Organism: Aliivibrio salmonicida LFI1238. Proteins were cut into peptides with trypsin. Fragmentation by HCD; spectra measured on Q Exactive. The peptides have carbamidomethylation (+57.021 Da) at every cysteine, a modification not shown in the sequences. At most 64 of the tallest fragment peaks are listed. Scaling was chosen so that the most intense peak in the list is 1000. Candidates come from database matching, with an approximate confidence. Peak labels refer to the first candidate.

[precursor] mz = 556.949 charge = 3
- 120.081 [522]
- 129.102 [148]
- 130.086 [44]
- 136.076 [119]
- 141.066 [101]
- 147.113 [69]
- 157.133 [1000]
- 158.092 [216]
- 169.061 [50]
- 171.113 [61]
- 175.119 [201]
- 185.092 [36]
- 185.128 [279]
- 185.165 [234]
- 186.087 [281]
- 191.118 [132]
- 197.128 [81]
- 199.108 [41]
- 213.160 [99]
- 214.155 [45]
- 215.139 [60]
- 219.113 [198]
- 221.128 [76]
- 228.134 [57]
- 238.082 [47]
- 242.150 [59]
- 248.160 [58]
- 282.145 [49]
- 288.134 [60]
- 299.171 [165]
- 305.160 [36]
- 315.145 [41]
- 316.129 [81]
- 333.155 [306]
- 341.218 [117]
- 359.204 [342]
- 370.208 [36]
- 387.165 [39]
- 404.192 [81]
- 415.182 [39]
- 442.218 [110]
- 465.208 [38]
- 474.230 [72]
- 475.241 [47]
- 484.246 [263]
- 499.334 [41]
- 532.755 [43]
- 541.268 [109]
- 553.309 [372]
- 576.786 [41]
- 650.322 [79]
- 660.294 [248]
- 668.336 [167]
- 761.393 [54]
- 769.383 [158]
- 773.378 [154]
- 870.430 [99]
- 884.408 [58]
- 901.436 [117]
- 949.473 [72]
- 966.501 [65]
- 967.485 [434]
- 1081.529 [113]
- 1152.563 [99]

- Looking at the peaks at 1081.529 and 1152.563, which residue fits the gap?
  Delta = 71.034; match: alanine (A) (residue mass 71.037).

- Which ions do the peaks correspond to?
  120.081 imm F, 136.076 imm Y, 157.133 a2, 158.092 y1-NH3, 171.113 PT-CO internal, 175.119 y1, 185.128 b2, 186.087 NA internal, 191.118 AF-CO internal, 199.108 PT internal, 219.113 AF internal, 228.134 IN internal, 282.145 b3-NH3, 299.171 b3, 333.155 NAF internal, 370.208 b4, 404.192 NAFA internal, 415.182 PTTN[Deamidated] internal, 475.241 y8-H2O²⁺, 484.246 y8²⁺, 532.755 y9-NH3²⁺, 541.268 y9²⁺, 553.309 y4, 576.786 y10²⁺, 650.322 y11²⁺, 668.336 y5, 769.383 y6, 870.430 y7, 949.473 y8-H2O, 967.485 y8, 1081.529 y9, 1152.563 y10

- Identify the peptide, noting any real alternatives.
  AINAFANPTTN[Deamidated]SYKR, probability 0.99

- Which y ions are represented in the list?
  y1, y4, y5, y6, y7, y8, y9, y10 and y11.

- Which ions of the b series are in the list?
  b2, b3 and b4.